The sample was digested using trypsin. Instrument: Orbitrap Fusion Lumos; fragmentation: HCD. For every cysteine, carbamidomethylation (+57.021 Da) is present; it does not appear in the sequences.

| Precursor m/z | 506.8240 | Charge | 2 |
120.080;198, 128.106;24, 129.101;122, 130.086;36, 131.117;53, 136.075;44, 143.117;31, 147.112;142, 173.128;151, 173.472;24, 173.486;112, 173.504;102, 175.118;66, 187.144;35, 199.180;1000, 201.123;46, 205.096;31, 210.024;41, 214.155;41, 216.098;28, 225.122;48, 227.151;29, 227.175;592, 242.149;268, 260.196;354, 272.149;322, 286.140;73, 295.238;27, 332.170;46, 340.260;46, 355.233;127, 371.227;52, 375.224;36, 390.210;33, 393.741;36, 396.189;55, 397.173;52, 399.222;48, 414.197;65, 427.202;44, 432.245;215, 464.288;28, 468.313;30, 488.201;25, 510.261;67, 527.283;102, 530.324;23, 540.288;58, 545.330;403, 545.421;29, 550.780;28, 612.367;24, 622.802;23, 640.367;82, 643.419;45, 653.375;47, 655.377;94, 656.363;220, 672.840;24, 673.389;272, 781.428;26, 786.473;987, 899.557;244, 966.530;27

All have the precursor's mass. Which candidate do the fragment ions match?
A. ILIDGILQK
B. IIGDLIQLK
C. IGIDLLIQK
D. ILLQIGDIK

Pick D, ILLQIGDIK. Series b and y, matched ions: 7 for A, 7 for B, 3 for C and 12 for D.

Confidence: 0.99
Fragment annotation:
199.180: a2
786.473: y7
227.175: b2
545.330: y5
260.196: y2
673.389: y6
242.149: internal LQ
899.557: y8
656.363: y6-NH3
432.245: y4
147.112: y1
355.233: internal LLQ
129.101: y1-H2O
655.377: y6-H2O
286.140: internal IGD
414.197: internal QIGD
399.222: internal IGDI
340.260: b3
214.155: internal LQ-CO
393.741: y7++
375.224: y3
130.086: y1-NH3
468.313: b4